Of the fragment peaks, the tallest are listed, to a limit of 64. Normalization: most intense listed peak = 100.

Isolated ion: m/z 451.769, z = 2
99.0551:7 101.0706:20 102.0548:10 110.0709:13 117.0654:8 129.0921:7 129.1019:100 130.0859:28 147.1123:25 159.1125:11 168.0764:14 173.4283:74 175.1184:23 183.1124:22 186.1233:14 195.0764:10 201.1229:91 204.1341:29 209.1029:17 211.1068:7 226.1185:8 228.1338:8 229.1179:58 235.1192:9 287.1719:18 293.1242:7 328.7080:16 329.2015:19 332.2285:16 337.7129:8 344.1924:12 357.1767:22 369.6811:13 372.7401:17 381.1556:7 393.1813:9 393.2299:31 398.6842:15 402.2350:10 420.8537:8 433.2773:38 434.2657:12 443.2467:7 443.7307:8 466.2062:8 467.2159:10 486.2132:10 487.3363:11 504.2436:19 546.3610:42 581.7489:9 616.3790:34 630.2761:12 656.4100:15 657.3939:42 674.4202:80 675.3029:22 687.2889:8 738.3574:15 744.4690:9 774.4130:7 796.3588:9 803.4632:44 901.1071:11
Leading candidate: VEQITGKK
How sure: confident
Chemical formula: C39H71N11O13 | Intensity explained: 57% | Bonds covered: 6 of 7
Identified fragments:
99.0551 7 ?
101.0706 20 immonium Q
102.0548 10 immonium E
110.0709 13 ?
117.0654 8 ?
129.0921 7 ?
129.1019 100 y1-H2O+
130.0859 28 y1-NH3+
147.1123 25 y1+
159.1125 11 ?
168.0764 14 ?
173.4283 74 ?
175.1184 23 ?
183.1124 22 ?
186.1233 14 internal-GK
195.0764 10 ?
201.1229 91 a2+
204.1341 29 ?
209.1029 17 ?
211.1068 7 b2-H2O+
226.1185 8 ?
228.1338 8 ?
229.1179 58 b2+
235.1192 9 ?
287.1719 18 internal-TGK
293.1242 7 ?
328.7080 16 y6-H2O++
329.2015 19 y6-NH3++
332.2285 16 y3+
337.7129 8 y6++
344.1924 12 ?
357.1767 22 b3+
369.6811 13 ?
372.7401 17 ?
381.1556 7 ?
393.1813 9 ?
393.2299 31 y7-H2O++
398.6842 15 ?
402.2350 10 y7++
420.8537 8 ?
433.2773 38 y4+
434.2657 12 ?
443.2467 7 ?
443.7307 8 ?
466.2062 8 ?
467.2159 10 ?
486.2132 10 ?
487.3363 11 ?
504.2436 19 ?
546.3610 42 y5+
581.7489 9 ?
616.3790 34 ?
630.2761 12 ?
656.4100 15 y6-H2O+
657.3939 42 y6-NH3+
674.4202 80 y6+
675.3029 22 ?
687.2889 8 ?
738.3574 15 ?
744.4690 9 ?
774.4130 7 ?
796.3588 9 ?
803.4632 44 y7+
901.1071 11 ?

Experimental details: Cleaved with trypsin. Source instrument: Orbitrap Fusion.